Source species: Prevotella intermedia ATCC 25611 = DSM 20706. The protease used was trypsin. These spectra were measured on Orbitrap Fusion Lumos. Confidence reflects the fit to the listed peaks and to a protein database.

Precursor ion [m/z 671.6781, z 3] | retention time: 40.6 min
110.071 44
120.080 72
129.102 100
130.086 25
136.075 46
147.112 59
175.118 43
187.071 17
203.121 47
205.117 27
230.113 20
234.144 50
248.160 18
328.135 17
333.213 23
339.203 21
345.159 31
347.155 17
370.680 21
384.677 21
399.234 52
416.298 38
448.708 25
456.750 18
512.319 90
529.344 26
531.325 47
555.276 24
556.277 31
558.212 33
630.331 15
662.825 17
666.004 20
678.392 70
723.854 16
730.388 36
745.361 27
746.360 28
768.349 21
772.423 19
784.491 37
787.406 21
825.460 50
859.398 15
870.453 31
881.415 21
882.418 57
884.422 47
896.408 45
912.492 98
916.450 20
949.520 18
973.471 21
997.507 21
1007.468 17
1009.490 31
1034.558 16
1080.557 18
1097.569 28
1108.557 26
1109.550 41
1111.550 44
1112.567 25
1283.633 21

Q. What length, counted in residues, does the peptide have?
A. 16 residues.

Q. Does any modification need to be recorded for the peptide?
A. Reportable modification: yes; dioxidation on W5.

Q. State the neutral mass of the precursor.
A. The value is 2012.012 Da, the product of (m/z − 1.00728) and 3.

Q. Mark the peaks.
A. imm. F = 120.080, y1 = 175.118, b3 = 399.234, y3 = 416.298, y7++ = 456.750, b4 = 512.319, y4 = 531.325, prec-NH3+++ = 666.004, y5 = 678.392, b5 = 730.388, b6 = 787.406, y6 = 825.460, y7 = 912.492, b7 = 916.450, b8 = 973.471, y9 = 1097.569, y11 = 1283.633

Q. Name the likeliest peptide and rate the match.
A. RIELW(+31.99)GEGQSFFDIKR - fairly confident, 90%

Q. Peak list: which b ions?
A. b3, b4, b5, b6, b7 and b8.

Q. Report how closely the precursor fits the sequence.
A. Computed m/z 671.6778, giving +0.4 ppm error.

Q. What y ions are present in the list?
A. y1, y3, y4, y5, y6, y7, y9 and y11.

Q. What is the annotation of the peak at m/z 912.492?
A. Assignment for m/z 912.492: y7, i.e. the last 7 residues (SFFDIKR), charge 1+.